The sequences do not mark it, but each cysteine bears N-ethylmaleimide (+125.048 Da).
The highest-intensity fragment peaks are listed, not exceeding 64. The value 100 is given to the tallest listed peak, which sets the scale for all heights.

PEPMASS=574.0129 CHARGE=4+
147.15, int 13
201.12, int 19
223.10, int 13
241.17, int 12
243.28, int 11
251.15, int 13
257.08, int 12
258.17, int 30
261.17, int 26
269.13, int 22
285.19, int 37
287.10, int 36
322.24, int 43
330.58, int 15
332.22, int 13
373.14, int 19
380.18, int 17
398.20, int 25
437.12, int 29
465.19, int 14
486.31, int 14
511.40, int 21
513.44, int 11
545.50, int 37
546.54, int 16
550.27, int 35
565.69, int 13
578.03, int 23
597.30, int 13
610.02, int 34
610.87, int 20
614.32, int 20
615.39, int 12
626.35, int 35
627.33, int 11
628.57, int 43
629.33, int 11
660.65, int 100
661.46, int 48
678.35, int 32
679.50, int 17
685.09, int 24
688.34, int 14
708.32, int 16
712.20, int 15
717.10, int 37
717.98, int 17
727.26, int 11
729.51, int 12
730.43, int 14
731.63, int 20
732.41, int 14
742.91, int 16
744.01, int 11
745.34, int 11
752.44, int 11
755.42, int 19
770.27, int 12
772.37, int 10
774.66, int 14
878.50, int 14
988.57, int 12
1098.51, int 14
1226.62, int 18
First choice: HFILDECDKM(ox)LEQLDM(ox)R - 0.99
Modified residues: oxidation on M10 and oxidation on M16; Elemental formula: C97H153N25O33S3; Theoretical neutral mass: 2292.0225 Da; Mass error: +0.0 ppm; Explained intensity: 27%; Bonds covered: 11 of 16; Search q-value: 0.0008
Ion assignments: {"257.08": "a2", "285.19": "b2", "322.24": "y2", "380.18": "b3-H2O", "398.20": "b3", "437.12": "y3", "511.40": "b4", "550.27": "y4", "626.35": "b5", "627.33": "b5 M+1", "678.35": "y5", "679.50": "y5 M+1", "755.42": "b6", "1098.51": "b8", "1226.62": "b9"}

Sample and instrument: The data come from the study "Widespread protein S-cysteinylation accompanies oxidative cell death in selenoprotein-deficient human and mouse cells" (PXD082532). Species in the dataset: Homo sapiens and Mus musculus. The sample: extract: in-gel tryptic digest. The peptides result from digestion with trypsin. Acquisition details: instrument Orbitrap Fusion Lumos, fragmentation HCD. Fragment masses are of low resolution, good to about 0.5 m/z.